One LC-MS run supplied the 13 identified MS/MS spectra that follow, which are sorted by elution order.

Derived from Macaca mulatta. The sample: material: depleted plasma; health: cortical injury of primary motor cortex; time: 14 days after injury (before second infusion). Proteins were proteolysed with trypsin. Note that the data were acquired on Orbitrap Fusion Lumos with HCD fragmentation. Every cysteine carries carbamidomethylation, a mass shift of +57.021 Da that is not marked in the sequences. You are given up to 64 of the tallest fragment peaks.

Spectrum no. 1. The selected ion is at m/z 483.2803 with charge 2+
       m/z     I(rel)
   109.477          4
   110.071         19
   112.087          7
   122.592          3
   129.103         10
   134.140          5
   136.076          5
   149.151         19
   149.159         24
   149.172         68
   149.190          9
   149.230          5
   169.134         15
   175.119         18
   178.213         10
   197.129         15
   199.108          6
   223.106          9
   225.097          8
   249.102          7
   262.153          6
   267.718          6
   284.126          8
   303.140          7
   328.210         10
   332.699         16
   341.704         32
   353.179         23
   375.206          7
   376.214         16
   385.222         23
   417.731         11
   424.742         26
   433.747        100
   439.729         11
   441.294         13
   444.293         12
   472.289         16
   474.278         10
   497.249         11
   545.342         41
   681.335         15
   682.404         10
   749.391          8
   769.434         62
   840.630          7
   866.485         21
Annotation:
- 175.119: y1 +R
- 444.293: y4 +VVA
- 545.342: y5 +T
- 682.404: y6 +H
- 341.704: y6++
- 769.434: y7 +S
- 385.222: y7++
- 866.485: y8 +P
- 433.747: y8++
- 197.129: b2 +VP
- 332.699: y6-H2O++
- 376.214: y7-H2O++
- 424.742: y8-H2O++
- 169.134: a2
- 474.278: precursor-H2O++
- 225.097: SH internal
- 110.071: immonium H
- 112.087: immonium R-NH3
Candidate sequences:
- VPSHTVVAR [99%]
Monoisotopic mass: 964.5454 Da | Precursor mass error: +0.7 ppm | Intensity explained: 57%

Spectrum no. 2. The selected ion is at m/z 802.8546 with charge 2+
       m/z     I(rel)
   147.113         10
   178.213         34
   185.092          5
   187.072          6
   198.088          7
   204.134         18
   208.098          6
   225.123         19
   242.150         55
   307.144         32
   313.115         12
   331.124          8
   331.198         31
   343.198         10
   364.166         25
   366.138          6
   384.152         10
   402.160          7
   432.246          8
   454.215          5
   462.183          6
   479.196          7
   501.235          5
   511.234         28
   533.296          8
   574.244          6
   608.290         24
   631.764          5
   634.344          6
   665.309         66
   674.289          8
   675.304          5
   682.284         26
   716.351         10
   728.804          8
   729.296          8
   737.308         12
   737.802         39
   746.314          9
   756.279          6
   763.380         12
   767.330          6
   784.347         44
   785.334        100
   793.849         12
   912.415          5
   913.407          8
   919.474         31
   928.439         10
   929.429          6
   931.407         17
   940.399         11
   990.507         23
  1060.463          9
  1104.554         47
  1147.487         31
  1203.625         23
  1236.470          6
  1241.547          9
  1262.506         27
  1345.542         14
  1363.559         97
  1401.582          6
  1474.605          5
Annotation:
- 147.113: y1 +K
- 204.134: y2 +G
- 364.166: y3 +C
- 511.234: y4 +F
- 608.290: y5 +P
- 665.309: y6 +G
- 931.407: y8 +EH
- 1060.463: y9 +E
- 1147.487: y10 +S
- 574.244: y10++
- 1262.506: y11 +D
- 631.764: y11++
- 1363.559: y12 +T
- 682.284: y12++
- 746.314: y13++ +Q
- 242.150: b2 +IQ
- 343.198: b3 +T
- 940.399: b8
- 1241.547: b11 +GPF
- 1401.582: b12 +C
- 913.407: y8-H2O
- 1345.542: y12-H2O
- 1474.605: y13-NH3
- 737.308: y13-H2O++
- 737.802: y13-NH3++
- 225.123: b2-NH3
- 785.334: b7-H2O
- 793.849: precursor-H2O++
- 462.183: GPFC internal
Candidate sequences:
- IQTDSEEHGPFCGK [99%]
Monoisotopic mass: 1603.6937 Da | Precursor mass error: +0.6 ppm | Intensity explained: 60%
Likely also present: ADGSAVNAGVETTTPSK (2+, m/z 802.89): b2 187.072, b4 331.124, y3 331.198, b5 402.160, y4 432.246, b6 501.235, y5 533.296, y6 634.344, y7 763.380, y9 919.474, y10 990.507, y11 1104.554, y12 1203.625

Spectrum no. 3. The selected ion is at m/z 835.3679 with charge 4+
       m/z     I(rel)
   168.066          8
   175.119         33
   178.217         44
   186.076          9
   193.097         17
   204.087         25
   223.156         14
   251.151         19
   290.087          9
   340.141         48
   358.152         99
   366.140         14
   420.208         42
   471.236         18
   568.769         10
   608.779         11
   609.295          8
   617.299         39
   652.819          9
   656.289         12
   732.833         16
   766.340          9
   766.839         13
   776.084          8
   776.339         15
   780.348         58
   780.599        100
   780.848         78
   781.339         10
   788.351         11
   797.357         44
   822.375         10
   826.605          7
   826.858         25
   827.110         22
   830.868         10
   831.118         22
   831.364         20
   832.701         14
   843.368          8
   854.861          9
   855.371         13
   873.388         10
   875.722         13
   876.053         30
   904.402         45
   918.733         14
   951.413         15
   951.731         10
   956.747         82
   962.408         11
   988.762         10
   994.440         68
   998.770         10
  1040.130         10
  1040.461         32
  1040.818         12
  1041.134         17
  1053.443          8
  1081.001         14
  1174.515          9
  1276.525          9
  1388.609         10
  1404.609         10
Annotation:
- 175.119: y1 +R
- 420.208: y7++
- 568.769: y10++ +PAE
- 617.299: y11++ +P
- 652.819: y12++ +A
- 732.833: y13++ +C
- 797.357: y14++ +E
- 854.861: y15++ +D
- 904.402: y16++ +V
- 832.701: y22+++
- 875.722: y23+++ +E
- 918.733: y24+++ +E
- 956.747: y25+++ +N
- 994.440: y26+++ +L
- 1040.130: y27+++ +H
- 780.348: y27++++
- 358.152: b3 +GYH
- 471.236: b4 +L
- 843.368: b7 +NEE
- 766.340: b13++
- 873.388: b15++ +VD
- 1053.443: b18++ +ECA
- 822.375: y7-NH3
- 951.413: y8-NH3
- 608.779: y11-NH3++
- 788.351: y14-H2O++
- 340.141: b3-H2O
- 193.097: a2
- 830.868: precursor-H2O++++
- 831.118: precursor-NH3++++
- 223.156: HL-CO internal
- 251.151: HL internal
- 766.839: b13++ iso1
- 780.599: y27++++ iso1
- 780.848: y27++++ iso2
- 831.364: precursor-NH3++++ iso1
- 876.053: y23+++ iso1
- 1040.461: y27+++ iso1
Candidate sequences:
- GYHLNEEGTRCVDVDECAPPAEPCGRGHR [99%]
Monoisotopic mass: 3337.4411 Da | Precursor mass error: +0.4 ppm | Intensity explained: 76%

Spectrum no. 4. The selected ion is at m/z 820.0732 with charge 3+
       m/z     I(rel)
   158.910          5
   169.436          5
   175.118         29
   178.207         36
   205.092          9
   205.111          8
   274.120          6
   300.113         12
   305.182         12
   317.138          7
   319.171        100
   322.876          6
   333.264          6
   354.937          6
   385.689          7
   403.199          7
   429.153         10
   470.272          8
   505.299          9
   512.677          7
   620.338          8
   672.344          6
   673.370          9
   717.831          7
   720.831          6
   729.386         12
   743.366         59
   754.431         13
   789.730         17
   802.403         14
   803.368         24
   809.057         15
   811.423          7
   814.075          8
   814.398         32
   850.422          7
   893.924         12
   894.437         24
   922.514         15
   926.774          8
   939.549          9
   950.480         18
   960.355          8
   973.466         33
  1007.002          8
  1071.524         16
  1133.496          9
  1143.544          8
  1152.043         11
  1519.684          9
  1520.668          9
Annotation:
- 175.118: y1 +R
- 939.549: y8
- 470.272: y8++
- 743.366: y13++
- 850.422: y15++ +VD
- 893.924: y16++ +S
- 950.480: y17++ +L
- 1007.002: y18++ +I
- 1071.524: y19++ +E
- 317.138: b2 +CR
- 672.344: b5 +EIL
- 973.466: b8 +SVD
- 1133.496: b9 +C
- 1519.684: b13
- 754.431: y6-NH3
- 922.514: y8-NH3
- 300.113: b2-NH3
- 429.153: b3-NH3
- 814.075: precursor-H2O+++
- 814.398: precursor-NH3+++
Candidate sequences:
- CREILSVDCSANNPAQAQLRR [90%]
Monoisotopic mass: 2457.1965 Da | Precursor mass error: +0.5 ppm | Intensity explained: 43%

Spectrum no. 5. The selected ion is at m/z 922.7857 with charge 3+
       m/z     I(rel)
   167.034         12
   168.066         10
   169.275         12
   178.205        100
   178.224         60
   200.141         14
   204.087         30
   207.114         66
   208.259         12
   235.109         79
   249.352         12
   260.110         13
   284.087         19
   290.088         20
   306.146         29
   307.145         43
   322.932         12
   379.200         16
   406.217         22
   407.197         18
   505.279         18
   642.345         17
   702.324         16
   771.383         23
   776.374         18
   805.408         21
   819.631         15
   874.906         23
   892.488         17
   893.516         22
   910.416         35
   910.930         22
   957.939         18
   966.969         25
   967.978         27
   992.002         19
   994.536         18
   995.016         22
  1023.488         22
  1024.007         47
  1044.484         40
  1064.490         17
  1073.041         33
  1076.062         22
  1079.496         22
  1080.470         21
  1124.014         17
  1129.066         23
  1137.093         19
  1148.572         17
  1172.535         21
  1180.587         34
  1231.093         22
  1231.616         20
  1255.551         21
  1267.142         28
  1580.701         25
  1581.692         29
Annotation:
- 307.145: y2 +CK
- 406.217: y3 +V
- 505.279: y4 +V
- 642.345: y5 +H
- 771.383: y6 +E
- 1044.484: y9 +GTD
- 1172.535: y10 +Q
- 874.906: y15++
- 910.416: y16++ +A
- 966.969: y17++ +L
- 1023.488: y18++ +L
- 1073.041: y19++ +V
- 1180.587: y21++ +SQ
- 1231.093: y22++ +T
- 235.109: b2 +YA
- 306.146: b3 +A
- 407.197: b4 +T
- 957.939: y17-H2O++
- 207.114: a2
- 379.200: a4
Candidate sequences:
- YAATSQVLLASKDVM[Oxidation]QGTDEHVVCK [99%]
Monoisotopic mass: 2765.3364 Da | Precursor mass error: -0.4 ppm | Intensity explained: 41%

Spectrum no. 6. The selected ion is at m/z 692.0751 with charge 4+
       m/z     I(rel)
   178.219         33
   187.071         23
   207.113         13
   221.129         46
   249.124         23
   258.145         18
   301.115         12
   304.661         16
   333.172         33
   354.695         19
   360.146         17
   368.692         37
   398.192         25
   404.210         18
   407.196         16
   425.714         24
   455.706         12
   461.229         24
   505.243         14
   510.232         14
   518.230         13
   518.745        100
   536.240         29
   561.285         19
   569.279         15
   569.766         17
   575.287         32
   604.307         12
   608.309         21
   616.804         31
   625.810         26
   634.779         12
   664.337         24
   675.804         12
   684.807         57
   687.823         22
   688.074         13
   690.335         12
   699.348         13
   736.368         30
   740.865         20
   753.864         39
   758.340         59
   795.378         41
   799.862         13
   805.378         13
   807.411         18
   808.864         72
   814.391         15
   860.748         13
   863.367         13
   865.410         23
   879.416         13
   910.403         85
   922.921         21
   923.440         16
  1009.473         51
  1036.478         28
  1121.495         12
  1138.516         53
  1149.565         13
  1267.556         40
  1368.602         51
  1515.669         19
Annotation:
- 407.196: y3 +MEK
- 536.240: y4 +E
- 664.337: y5 +K
- 795.378: y6 +M
- 398.192: y6++
- 910.403: y7 +D
- 455.706: y7++
- 1009.473: y8 +V
- 505.243: y8++
- 1138.516: y9 +E
- 569.766: y9++
- 1267.556: y10 +E
- 1368.602: y11 +T
- 684.807: y11++
- 1515.669: y12 +F
- 758.340: y12++
- 808.864: y13++ +T
- 865.410: y14++ +L
- 922.921: y15++ +D
- 187.071: b2 +AD
- 608.309: b6
- 304.661: b6++
- 333.172: b7++ +G
- 736.368: b8 +A
- 368.692: b8++
- 807.411: b9 +A
- 404.210: b9++
- 461.229: b10++ +N
- 1036.478: b11 +D
- 518.745: b11++
- 1149.565: b12 +L
- 575.287: b12++
- 625.810: b13++ +T
- 699.348: b14++ +F
- 814.391: b16++ +TE
- 518.230: y4-H2O
- 1121.495: y9-NH3
- 675.804: y11-H2O++
- 799.862: y13-H2O++
- 510.232: b11-NH3++
- 616.804: b13-H2O++
- 690.335: b14-H2O++
- 740.865: b15-H2O++
- 805.378: b16-H2O++
- 258.145: a3
- 687.823: precursor-NH3++++
- 221.129: TF-CO internal
- 249.124: TF internal
- 301.115: AND internal
- 688.074: precursor-NH3++++ iso1
Candidate sequences:
- ADVKGHGAANDLTFTEEVDMKEMEK [99%]
Monoisotopic mass: 2764.2684 Da | Precursor mass error: +1.0 ppm | Intensity explained: 85%

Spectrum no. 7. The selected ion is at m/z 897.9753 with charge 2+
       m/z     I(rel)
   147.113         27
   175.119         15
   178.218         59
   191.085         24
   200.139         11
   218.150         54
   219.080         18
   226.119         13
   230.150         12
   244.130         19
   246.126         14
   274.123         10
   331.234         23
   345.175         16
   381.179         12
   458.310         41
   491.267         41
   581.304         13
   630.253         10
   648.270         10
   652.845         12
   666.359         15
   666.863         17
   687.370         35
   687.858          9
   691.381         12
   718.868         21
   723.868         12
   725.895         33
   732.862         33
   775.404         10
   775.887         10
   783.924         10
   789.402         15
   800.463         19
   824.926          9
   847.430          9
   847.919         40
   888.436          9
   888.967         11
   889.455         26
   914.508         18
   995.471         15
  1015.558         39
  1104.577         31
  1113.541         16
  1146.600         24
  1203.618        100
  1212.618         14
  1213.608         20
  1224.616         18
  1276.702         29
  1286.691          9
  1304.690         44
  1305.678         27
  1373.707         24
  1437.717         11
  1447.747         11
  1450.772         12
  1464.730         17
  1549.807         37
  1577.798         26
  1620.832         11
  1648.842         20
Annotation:
- 147.113: y1 +K
- 218.150: y2 +A
- 331.234: y3 +L
- 491.267: y4 +C
- 691.381: y6 +TV
- 1224.616: y10
- 1450.772: y12 +LL
- 725.895: y12++
- 230.150: b2 +TK
- 345.175: b3 +D
- 1104.577: b9
- 1304.690: b11 +TV
- 652.845: b11++
- 1464.730: b12 +C
- 732.862: b12++
- 1577.798: b13 +L
- 789.402: b13++
- 1648.842: b14 +A
- 824.926: b14++
- 200.139: y2-H2O
- 1286.691: b11-H2O
- 723.868: b12-H2O++
- 1549.807: a13
- 888.967: precursor-H2O++
- 889.455: precursor-NH3++
Candidate sequences:
- TKDLLFRDDTVCLAK [99%]
Monoisotopic mass: 1793.9346 Da | Precursor mass error: +0.8 ppm | Intensity explained: 41%
Likely also present: SMEDKGMTNINDGLLR (2+, m/z 897.43): y1 175.119, b2 219.080, y4 458.310, b6 648.270, y7 800.463, y8 914.508, y9 1015.558, y10 1146.600, y11 1203.618

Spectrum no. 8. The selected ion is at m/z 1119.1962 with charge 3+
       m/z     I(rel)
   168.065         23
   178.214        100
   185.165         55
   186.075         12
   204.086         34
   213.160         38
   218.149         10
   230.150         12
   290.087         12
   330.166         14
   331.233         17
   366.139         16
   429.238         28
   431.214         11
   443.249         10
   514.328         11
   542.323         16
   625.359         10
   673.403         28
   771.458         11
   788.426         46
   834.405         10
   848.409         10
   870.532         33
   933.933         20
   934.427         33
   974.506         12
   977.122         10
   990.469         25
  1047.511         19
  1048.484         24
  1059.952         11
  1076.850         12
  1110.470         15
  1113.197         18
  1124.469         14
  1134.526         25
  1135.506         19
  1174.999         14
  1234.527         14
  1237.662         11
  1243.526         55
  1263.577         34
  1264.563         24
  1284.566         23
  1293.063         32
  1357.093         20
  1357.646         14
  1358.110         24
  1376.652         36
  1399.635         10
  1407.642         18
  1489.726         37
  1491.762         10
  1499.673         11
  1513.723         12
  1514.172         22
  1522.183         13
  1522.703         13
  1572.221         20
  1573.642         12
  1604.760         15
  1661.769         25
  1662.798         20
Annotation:
- 218.149: y2 +AK
- 331.233: y3 +L
- 673.403: y6 +RAD
- 788.426: y7 +D
- 974.506: y9 +AD
- 1134.526: y10 +C
- 1263.577: y11 +E
- 1376.652: y12 +L
- 1489.726: y13 +L
- 1604.760: y14 +D
- 1661.769: y15 +G
- 1059.952: y18++ +CCH
- 1124.469: y19++ +E
- 1174.999: y20++ +T
- 1243.526: y21++ +H
- 1293.063: y22++ +V
- 1357.093: y23++ +K
- 1407.642: y24++ +T
- 1572.221: y27++ +TDL
- 1048.484: y27+++
- 213.160: b2 +LV
- 429.238: b4 +TD
- 542.323: b5 +L
- 771.458: b7 +TK
- 870.532: b8 +V
- 1237.662: b11 +HTE
- 933.933: b16++
- 990.469: b17++ +L
- 1284.566: b22++
- 1234.527: y21-H2O++
- 625.359: b6-H2O
- 185.165: a2
- 1113.197: precursor-H2O+++
- 230.150: TK internal
- 330.166: TDL internal
- 431.214: TDLT internal
- 934.427: b16++ iso1
Candidate sequences:
- LVTDLTKVHTECCHGDLLECADDRADLAK [99%]
Monoisotopic mass: 3354.5643 Da | Precursor mass error: +0.7 ppm | Intensity explained: 63%

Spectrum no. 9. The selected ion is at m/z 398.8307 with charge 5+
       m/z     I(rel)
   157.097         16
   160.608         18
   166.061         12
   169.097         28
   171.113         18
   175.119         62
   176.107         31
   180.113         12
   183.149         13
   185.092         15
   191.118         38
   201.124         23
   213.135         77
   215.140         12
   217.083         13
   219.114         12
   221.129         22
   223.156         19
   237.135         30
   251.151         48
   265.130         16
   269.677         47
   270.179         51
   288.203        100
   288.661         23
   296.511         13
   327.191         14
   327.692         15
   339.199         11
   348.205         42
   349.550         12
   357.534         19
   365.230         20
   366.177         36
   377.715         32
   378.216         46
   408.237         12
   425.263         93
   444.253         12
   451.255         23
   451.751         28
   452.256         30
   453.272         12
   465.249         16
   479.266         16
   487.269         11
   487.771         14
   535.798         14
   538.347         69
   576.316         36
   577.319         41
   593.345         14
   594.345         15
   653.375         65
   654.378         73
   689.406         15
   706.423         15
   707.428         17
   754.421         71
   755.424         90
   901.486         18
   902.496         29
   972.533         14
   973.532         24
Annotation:
- 175.119: y1 +R
- 288.203: y2 +L
- 425.263: y3 +H
- 213.135: y3++
- 538.347: y4 +L
- 269.677: y4++
- 653.375: y5 +D
- 327.191: y5++
- 754.421: y6 +T
- 377.715: y6++
- 901.486: y7 +F
- 972.533: y8 +A
- 365.230: b3 +KVH
- 593.345: b5 +LD
- 706.423: b6 +I
- 408.237: y3-NH3
- 348.205: b3-NH3
- 576.316: b5-NH3
- 288.661: b5-NH3++
- 689.406: b6-NH3
- 157.097: SP-CO internal
- 169.097: PA internal
- 185.092: SP internal
- 191.118: AF-CO internal
- 217.083: TD internal
- 219.114: AF internal
- 223.156: HL-CO internal
- 237.135: VH internal
- 251.151: HL internal
- 366.177: HLD internal
- 465.249: VHLD internal
- 479.266: HLDI internal
Candidate sequences:
- KVHLDIKSPAFTDLHLR [99%]
Monoisotopic mass: 1989.1160 Da | Precursor mass error: +0.6 ppm | Intensity explained: 59%

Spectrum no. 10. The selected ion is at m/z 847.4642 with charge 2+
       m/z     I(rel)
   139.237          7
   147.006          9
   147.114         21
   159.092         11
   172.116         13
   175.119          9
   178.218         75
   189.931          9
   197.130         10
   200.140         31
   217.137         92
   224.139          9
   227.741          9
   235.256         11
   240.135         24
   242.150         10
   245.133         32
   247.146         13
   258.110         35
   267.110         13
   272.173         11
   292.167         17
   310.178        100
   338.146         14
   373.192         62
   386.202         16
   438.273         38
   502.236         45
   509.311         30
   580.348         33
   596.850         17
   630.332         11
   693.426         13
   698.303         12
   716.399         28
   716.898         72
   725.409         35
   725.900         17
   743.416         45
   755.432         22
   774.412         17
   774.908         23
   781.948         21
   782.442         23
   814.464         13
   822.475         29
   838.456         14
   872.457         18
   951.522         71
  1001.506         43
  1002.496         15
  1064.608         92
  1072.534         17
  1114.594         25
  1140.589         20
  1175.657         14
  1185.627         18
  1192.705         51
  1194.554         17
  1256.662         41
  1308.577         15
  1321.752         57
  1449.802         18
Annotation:
- 147.114: y1 +K
- 310.178: y2 +Y
- 438.273: y3 +K
- 509.311: y4 +A
- 580.348: y5 +A
- 693.426: y6 +I
- 822.475: y7 +E
- 951.522: y8 +E
- 1064.608: y9 +I
- 1192.705: y10 +K
- 596.850: y10++
- 1321.752: y11 +E
- 1449.802: y12 +Q
- 725.409: y12++
- 781.948: y13++ +L
- 245.133: b2 +ML
- 373.192: b3 +Q
- 502.236: b4 +E
- 630.332: b5 +K
- 743.416: b6 +I
- 872.457: b7 +E
- 1001.506: b8 +E
- 1114.594: b9 +I
- 1185.627: b10 +A
- 1256.662: b11 +A
- 774.412: b13++ +KY
- 292.167: y2-H2O
- 716.399: y12-H2O++
- 716.898: y12-NH3++
- 217.137: a2
- 838.456: precursor-H2O++
- 200.140: AK internal
- 242.150: LQ internal
- 258.110: QE internal
- 386.202: QEK internal
- 774.908: b13++ iso1
Candidate sequences:
- MLQEKIEEIAAKYK [99%]
Monoisotopic mass: 1692.9120 Da | Precursor mass error: +1.1 ppm | Intensity explained: 76%

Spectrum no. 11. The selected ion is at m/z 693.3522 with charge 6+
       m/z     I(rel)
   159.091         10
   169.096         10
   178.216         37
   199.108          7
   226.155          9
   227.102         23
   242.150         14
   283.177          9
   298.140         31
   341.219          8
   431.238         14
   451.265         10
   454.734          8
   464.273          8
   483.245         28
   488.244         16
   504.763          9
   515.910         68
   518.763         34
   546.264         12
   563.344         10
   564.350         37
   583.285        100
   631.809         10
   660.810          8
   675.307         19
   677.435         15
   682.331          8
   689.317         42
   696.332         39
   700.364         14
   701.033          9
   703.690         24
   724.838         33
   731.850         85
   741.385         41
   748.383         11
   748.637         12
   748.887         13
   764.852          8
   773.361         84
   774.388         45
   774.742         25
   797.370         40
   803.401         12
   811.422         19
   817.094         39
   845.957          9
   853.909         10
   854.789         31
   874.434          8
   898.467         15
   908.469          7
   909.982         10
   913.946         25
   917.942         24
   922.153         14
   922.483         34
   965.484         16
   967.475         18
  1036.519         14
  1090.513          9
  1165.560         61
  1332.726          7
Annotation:
- 431.238: y4
- 546.264: y5 +D
- 675.307: y6 +E
- 803.401: y7 +K
- 874.434: y8 +A
- 488.244: y9++ +T
- 1090.513: y10 +D
- 660.810: y12++ +TE
- 689.317: y13++ +G
- 724.838: y14++ +A
- 773.361: y15++ +P
- 515.910: y15+++
- 913.946: y18++ +PAL
- 703.690: y21+++ +GPK
- 741.385: y22+++ +L
- 817.094: y24+++ +QV
- 854.789: y25+++ +L
- 898.467: y26+++ +M
- 922.153: y27+++ +A
- 464.273: b4
- 563.344: b5 +V
- 454.734: b8++ +SEE
- 965.484: b9 +G
- 483.245: b9++
- 1036.519: b10 +A
- 518.763: b10++
- 1165.560: b11 +E
- 583.285: b11++
- 631.809: b12++ +P
- 696.332: b13++ +E
- 731.850: b14++ +A
- 797.370: b15++ +M
- 853.909: b16++ +L
- 917.942: b17++ +Q
- 967.475: b18++ +V
- 764.852: y15-NH3++
- 169.096: PA internal
- 199.108: EP-CO internal
- 226.155: PK internal
- 227.102: EP internal
- 242.150: LQ internal
- 283.177: GPK internal
- 298.140: AEP internal
- 341.219: LQV internal
- 922.483: y27+++ iso1
Candidate sequences:
- ARVHVSEEGAEPEAMLQVLGPKPALPAGTEDTAKEDAANR [99%]
Monoisotopic mass: 4154.0702 Da | Precursor mass error: -0.2 ppm | Intensity explained: 79%

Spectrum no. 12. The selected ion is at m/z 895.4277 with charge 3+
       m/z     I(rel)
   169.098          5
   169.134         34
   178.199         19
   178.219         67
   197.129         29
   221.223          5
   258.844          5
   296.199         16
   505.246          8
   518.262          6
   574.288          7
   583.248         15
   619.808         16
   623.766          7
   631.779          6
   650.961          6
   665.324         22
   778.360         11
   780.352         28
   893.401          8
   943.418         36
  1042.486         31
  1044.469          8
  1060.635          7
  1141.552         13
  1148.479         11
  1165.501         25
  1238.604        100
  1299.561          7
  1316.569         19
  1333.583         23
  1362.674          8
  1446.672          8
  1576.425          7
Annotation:
- 518.262: y5
- 665.324: y6 +F
- 780.352: y7 +D
- 943.418: y8 +Y
- 1042.486: y9 +V
- 1141.552: y10 +V
- 1238.604: y11 +P
- 619.808: y11++
- 505.246: b5
- 778.360: b7 +CI
- 1165.501: b11
- 1333.583: b13 +PA
- 1446.672: b14 +I
- 1148.479: b11-NH3
- 1316.569: b13-NH3
- 169.098: PA internal
- 169.134: PV-CO internal
- 197.129: PV internal
- 296.199: PVV internal
- 574.288: PVVYD internal
Candidate sequences:
- YGVGQCITDNGPAIPVVYDFGDAQK [90%]
Monoisotopic mass: 2683.2588 Da | Precursor mass error: +0.9 ppm | Intensity explained: 72%

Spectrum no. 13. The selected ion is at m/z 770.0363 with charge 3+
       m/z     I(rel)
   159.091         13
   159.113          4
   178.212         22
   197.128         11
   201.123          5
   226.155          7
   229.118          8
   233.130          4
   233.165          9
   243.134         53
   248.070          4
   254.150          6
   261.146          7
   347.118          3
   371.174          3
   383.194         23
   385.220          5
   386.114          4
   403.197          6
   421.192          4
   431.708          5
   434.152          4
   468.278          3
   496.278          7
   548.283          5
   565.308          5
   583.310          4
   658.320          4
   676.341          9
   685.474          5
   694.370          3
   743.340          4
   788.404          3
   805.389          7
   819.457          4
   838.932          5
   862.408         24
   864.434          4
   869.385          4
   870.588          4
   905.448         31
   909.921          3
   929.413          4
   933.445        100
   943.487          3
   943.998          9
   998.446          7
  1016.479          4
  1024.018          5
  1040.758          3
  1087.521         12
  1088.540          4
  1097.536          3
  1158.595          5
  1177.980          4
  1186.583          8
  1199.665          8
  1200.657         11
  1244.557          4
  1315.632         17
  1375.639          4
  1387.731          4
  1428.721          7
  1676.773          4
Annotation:
- 261.146: y2 +EL
- 385.220: b3 +RLD
- 548.283: b4 +Y
- 676.341: b5 +Q
- 805.389: b6 +E
- 403.197: b6++
- 862.408: b7 +G
- 431.708: b7++
- 933.445: b8 +A
- 1087.521: b10 +PG
- 1186.583: b11 +V
- 1315.632: b12 +E
- 658.320: b12++
- 1428.721: b13 +I
- 243.134: y2-H2O
- 905.448: a8
- 1158.595: a11
- 201.123: IS internal
- 229.118: LD internal
- 248.070: SC internal
- 254.150: PGV internal
- 347.118: CW internal
- 383.194: PGVE internal
- 434.152: SCW internal
- 496.278: PGVEI internal
- 583.310: PGVEIS internal
- 159.091: immonium W
Candidate sequences:
- RLDYQEGAPGVEISCWSVEL [99%]
Monoisotopic mass: 2307.0841 Da | Precursor mass error: +1.3 ppm | Intensity explained: 66%